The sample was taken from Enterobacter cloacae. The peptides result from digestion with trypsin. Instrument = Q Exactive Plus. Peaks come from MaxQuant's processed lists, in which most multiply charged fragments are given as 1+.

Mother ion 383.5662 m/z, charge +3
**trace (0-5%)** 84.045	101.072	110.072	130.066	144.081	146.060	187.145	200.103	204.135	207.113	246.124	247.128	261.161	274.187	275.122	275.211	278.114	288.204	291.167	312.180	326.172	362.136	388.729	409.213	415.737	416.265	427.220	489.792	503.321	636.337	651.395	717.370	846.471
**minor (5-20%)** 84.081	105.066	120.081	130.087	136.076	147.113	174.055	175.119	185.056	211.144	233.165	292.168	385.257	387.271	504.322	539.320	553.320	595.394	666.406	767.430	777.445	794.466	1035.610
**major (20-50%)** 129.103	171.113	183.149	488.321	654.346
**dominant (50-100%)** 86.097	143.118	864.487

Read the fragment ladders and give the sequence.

Precursor: m/z 383.5662; charge: 3+; neutral mass: 1147.677 Da.

y series, C-terminal end first, starting from the mass of water plus a proton (19.018):
y1 175.119: +156.101 = R
y2 288.204: +113.085 = L/I
y3 416.265: +128.061 = Q
y4 553.320: +137.055 = H
y5 666.406: +113.086 = L/I
y6 794.466: +128.060 = Q
y 1035.610: +241.144 = a gap, perhaps L/I + Q
Whole peptide (MH+) minus the last y ion: 113.07 = L/I

What the steps support is L{241.144}QLHQLR; they leave the rest open. L stands for leucine or isoleucine, which have the same mass.

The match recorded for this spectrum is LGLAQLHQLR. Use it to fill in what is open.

241.144: GLA, 241.143 by calculation
Its calculated mass is 1147.683 Da, and the precursor gives 1147.677.

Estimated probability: 95%
Peaks accounted for: 86.097 immonium L/I, 143.118 a_2, 171.113 b_2, 553.320 y_4, 666.406 y_5, 175.119 y_1, 777.445 y_6-17, 1035.610 y_9, 794.466 y_6, 416.265 y_3, 110.072 immonium H, 101.072 immonium Q, 84.045 immonium Q-17, 288.204 y_2, 489.792 y_8(2+)
Looks chimeric with: GILPIDTYKK [z=3] - 147.113 y_1, 275.211 y_2, 539.320 y_4, 654.346 y_5, 767.430 y_6, 864.487 y_7